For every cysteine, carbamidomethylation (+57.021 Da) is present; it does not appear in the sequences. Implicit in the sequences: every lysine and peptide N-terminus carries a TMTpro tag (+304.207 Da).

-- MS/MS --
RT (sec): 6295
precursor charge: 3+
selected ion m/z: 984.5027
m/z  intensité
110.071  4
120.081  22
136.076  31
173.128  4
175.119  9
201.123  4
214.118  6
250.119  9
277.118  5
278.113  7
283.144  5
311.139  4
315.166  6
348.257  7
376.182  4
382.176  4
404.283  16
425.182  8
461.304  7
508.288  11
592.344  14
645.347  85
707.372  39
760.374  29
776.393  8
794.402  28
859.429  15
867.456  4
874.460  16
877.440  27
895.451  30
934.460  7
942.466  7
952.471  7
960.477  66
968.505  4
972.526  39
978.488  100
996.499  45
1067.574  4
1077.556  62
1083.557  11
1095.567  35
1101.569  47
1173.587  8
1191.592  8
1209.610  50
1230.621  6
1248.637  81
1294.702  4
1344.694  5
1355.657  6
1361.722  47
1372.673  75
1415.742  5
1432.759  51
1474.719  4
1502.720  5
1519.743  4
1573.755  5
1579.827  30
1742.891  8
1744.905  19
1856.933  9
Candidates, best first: {"VGMDSTTVNYFALFEVIN(deam)HSFVR": "98%"}
Chemical formula: C129[13C]7H204N30[15N]2O39S; Monoisotopic mass: 2950.4860 Da; Intensity explained: 80%; Cleavages seen: 19 of 22; Protein match: Sorting nexin-27 (Snx27, Q8K4V4); Position in protein: 306-328; Taxon: Rattus norvegicus; Measured neutral mass: 2950.486 Da
Assignments: 645.347 = y5; 1248.637 = y10; 1372.673 = b10; 1077.556 = b8-H2O; 1432.759 = y12; 1209.610 = b9; 1101.569 = y9; 1361.722 = y11; 996.499 = b7; 707.372 = b4; 972.526 = y8; 1095.567 = b8; 136.076 = immonium Y; 895.451 = b6; 1579.827 = y13; 760.374 = y6; 794.402 = b5; 877.440 = b6-H2O; 120.081 = immonium F; 404.283 = b1; 592.344 = b3; 508.288 = y4; 1083.557 = y9-H2O; 1856.933 = y15; 175.119 = y1; 250.119 = NY-CO internal; 1742.891 = y14; 1191.592 = b9-H2O; 776.393 = b5-H2O; 425.182 = NYF internal; 461.304 = b2; 278.113 = NY internal; 315.166 = TVN internal; 1230.621 = y10-H2O; 1355.657 = b10-NH3; 214.118 = VN internal; 1344.694 = y11-NH3; 1415.742 = y12-NH3; 1502.720 = b11-NH3; 277.118 = FE internal; 283.144 = YF-CO internal; 1573.755 = b12-NH3; 968.505 = a7; 110.071 = immonium H; 311.139 = YF internal; 1519.743 = b11; 201.123 = TV internal; 867.456 = a6; 173.128 = TV-CO internal; 382.176 = YFA internal; 1067.574 = a8

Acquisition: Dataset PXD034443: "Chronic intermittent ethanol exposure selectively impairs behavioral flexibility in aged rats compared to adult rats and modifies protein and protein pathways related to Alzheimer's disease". The sample under study is from Rattus norvegicus. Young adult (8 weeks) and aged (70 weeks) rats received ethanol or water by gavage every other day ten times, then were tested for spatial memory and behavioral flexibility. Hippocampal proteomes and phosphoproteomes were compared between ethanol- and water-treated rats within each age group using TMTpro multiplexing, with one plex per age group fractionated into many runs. Recorded for this sample: material: hippocampus; time: aged (70 weeks old at start); tmt mix: ethanol gavage and water gavage rats; fraction: 11. Enzyme: trypsin. Data were collected on Q Exactive HF.